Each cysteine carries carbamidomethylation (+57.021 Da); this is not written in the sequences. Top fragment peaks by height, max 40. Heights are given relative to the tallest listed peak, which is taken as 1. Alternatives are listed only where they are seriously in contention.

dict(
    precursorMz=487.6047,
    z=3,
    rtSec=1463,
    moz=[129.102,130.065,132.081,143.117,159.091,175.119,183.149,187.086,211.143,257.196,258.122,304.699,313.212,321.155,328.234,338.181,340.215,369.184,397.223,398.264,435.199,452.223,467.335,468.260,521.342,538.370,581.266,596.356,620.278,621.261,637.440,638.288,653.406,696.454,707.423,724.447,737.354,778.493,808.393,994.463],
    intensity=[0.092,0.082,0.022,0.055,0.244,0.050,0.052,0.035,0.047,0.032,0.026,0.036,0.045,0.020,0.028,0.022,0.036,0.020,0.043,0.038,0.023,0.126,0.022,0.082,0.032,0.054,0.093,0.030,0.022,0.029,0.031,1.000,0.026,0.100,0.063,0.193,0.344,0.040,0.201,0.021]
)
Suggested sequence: KKPLWAVGENYR
Assignment confidence: very strong, 99%
Modifications: none | Molecular formula: C68H105N19O17 | Calculated monoisotopic mass: 1459.7936 Da | Share of listed intensity explained: 84% | Bonds covered: 9 of 11 | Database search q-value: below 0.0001 | Organism: Sordaria macrospora | Stretches of unproven order: P3-L4
Ion assignments:
175.119 → y1 +R
338.181 → y2 +Y
452.223 → y3 +N
581.266 → y4 +E
638.288 → y5 +G
737.354 → y6 +V
369.184 → y6++
808.393 → y7 +A
994.463 → y8 +W
257.196 → b2 +KK
129.102 → b2++
467.335 → b4 +PL
653.406 → b5 +W
724.447 → b6 +A
321.155 → y2-NH3
435.199 → y3-NH3
620.278 → y5-H2O
621.261 → y5-NH3
707.423 → b6-NH3
696.454 → a6
183.149 → internal-PL-CO
211.143 → internal-PL
258.122 → internal-WA
397.223 → internal-PLW
468.260 → internal-PLWA
159.091 → imm W

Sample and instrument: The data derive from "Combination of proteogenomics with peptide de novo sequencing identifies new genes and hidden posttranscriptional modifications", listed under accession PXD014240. Organism of origin: Sordaria macrospora. The sample: strain: R19027 (wild type); genotype: wild type; genome: PRJNA391581; material: mycelium; time: 7 days; medium: BMM liquid medium; method: trypsin digestion, pH 8. Digestion of the proteins employed trypsin.